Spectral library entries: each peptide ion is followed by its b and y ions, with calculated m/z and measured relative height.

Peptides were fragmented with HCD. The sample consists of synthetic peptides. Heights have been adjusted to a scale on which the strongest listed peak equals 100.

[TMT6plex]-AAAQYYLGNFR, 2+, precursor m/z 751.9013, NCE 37
175.119 59 y(1)
301.207 64 b(1)
322.187 14 y(2)
372.244 58 b(2)
436.230 5 y(3)
443.282 47 b(3)
493.252 19 y(4)
571.340 100 b(4)
606.336 17 y(5)
734.403 100 b(5)
769.399 21 y(6)
897.467 56 b(6)
932.462 26 y(7)
1010.551 18 b(7)
1060.521 20 y(8)
1067.572 12 b(8)
1131.558 33 y(9)
1181.615 9 b(9)
1202.595 48 y(10)

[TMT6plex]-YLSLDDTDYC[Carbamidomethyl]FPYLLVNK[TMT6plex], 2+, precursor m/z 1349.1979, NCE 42
376.276 34 y(1)
393.234 100 b(1)
490.319 42 y(2)
506.318 49 b(2)
589.387 25 y(3)
593.350 41 b(3)
702.471 14 y(4)
706.434 11 b(4)
815.555 6 y(5)
821.461 23 b(5)
936.488 22 b(6)
978.619 1 y(6)
1037.535 4 b(7)
1075.671 6 y(7)
1152.562 23 b(8)
1315.625 4 b(9)
1475.656 2 b(10)

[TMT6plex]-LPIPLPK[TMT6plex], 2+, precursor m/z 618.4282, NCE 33
342.236 8 y(4)^2+
343.254 100 b(1)
376.276 3 y(1)
440.307 7 b(2)
447.305 2 y(6)^2+
473.328 57 y(2)
553.391 27 b(3)
586.413 2 y(3)
683.465 63 y(4)
763.528 7 b(5)
796.549 3 y(5)
893.602 50 y(6)

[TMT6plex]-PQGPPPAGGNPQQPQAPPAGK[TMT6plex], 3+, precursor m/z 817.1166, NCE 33
301.197 10 y(4)^2+
349.724 43 y(5)^2+
376.276 4 y(1)
385.242 2 y(6)^2+
433.297 9 y(2)
455.282 9 b(2)
497.798 10 y(8)^2+
504.334 5 y(3)
512.303 13 b(3)
561.827 1 y(9)^2+
601.387 19 y(4)
609.356 7 b(4)
674.383 3 y(11)^2+
698.440 100 y(5)
706.409 2 b(5)
769.477 15 y(6)
874.498 10 b(7)
897.536 2 y(7)
931.520 5 b(8)
988.541 11 b(9)
994.588 45 y(8)
1102.584 44 b(10)
1327.696 4 b(12)
1455.754 5 b(13)

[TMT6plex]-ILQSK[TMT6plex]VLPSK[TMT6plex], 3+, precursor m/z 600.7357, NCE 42
280.684 4 y(3)^2+
343.254 58 b(1)
376.276 30 y(1)
456.338 23 b(2)
463.308 14 y(2)
514.847 43 b(5)^2+
560.361 100 y(3)
564.381 39 b(6)^2+
565.389 7 y(6)^2+
584.397 15 b(3)
608.905 8 y(7)^2+
620.923 25 b(7)^2+
671.429 7 b(4)
672.934 8 y(8)^2+
673.445 29 y(4)
712.966 1 b(9)^2+
729.476 17 y(9)^2+
772.513 8 y(5)
1028.687 3 b(5)
1127.755 3 b(6)
1216.803 1 y(7)
1240.839 2 b(7)

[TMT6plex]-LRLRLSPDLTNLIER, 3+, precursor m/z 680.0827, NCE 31
175.119 50 y(1)
590.872 100 b(8)^2+
858.504 25 y(7)
932.565 25 b(14)^2+